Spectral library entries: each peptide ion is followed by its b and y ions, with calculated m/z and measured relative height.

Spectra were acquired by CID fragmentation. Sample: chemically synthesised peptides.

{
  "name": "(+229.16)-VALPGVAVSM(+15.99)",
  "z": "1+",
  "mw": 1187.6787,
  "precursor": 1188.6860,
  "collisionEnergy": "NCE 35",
  "peakList": [[936.608, 1.00, "b8"], [513.360, 0.62, "b3"], [676.333, 0.60, "y7"], [766.502, 0.51, "b6"], [837.540, 0.51, "b7"], [1023.640, 0.45, "b9"], [400.276, 0.17, "b2"], [789.417, 0.12, "y8"], [667.434, 0.11, "b5"], [860.455, 0.05, "y9"], [610.413, 0.03, "b4"]]
}

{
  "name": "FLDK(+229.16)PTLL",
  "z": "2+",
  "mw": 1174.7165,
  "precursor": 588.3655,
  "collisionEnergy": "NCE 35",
  "peakList": [[522.818, 1.00, "b7++"], [733.445, 0.83, "b4"], [443.286, 0.63, "y4"], [915.571, 0.20, "y6"], [376.187, 0.16, "b3"], [466.276, 0.13, "b6++"], [514.831, 0.11, "y7++"], [800.544, 0.08, "y5"], [931.545, 0.08, "b6"], [245.186, 0.05, "y2"], [261.160, 0.05, "b2"], [458.289, 0.05, "y6++"], [400.776, 0.03, "y5++"], [415.752, 0.02, "b5++"], [346.234, 0.01, "y3"]]
}

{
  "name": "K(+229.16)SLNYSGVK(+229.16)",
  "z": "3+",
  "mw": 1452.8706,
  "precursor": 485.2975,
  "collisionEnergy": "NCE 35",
  "peakList": [[539.808, 1.00, "b8++"], [376.276, 0.90, "y1"], [461.763, 0.70, "b6++"], [532.366, 0.70, "y3"], [475.344, 0.45, "y2"], [418.247, 0.43, "b5++"], [619.398, 0.31, "y4"], [391.734, 0.17, "y5++"], [672.424, 0.10, "b4"], [310.202, 0.07, "y4++"], [448.756, 0.06, "y6++"], [558.381, 0.06, "b3"], [445.297, 0.04, "b2"], [505.298, 0.04, "y7++"], [336.716, 0.03, "b4++"], [490.274, 0.03, "b7++"], [835.488, 0.03, "b5"], [548.814, 0.02, "y8++"], [782.461, 0.02, "y5"]]
}